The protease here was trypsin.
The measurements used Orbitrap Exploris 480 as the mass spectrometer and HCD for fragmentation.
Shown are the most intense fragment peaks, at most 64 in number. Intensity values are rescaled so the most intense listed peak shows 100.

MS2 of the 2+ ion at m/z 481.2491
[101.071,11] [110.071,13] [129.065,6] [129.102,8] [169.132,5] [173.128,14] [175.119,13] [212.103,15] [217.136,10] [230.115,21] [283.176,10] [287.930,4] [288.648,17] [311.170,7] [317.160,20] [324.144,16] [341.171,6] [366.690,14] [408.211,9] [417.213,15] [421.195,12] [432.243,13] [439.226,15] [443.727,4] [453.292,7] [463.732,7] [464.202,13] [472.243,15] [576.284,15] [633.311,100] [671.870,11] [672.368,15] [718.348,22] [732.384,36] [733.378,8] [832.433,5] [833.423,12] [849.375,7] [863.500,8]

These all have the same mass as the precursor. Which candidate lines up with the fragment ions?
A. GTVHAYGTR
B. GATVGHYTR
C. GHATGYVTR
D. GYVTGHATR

(B)
Tally of matched b and y ions: 1 for A, 12 for B, 1 for C and 1 for D.

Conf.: high
Annotated peaks: y5 633.311 | y6 732.384 | b3 230.115 | y5++ 317.160 | y4++ 288.648 | prec-H2O++ 472.243 | y4 576.284 | y7++ 417.213 | y3 439.226 | b3-H2O 212.103 | y6++ 366.690 | y1 175.119 | immonium H 110.071 | y7 833.423 | a2 101.071 | y7-H2O++ 408.211 | b4-H2O 311.170 | b2 129.065 | y8-H2O++ 443.727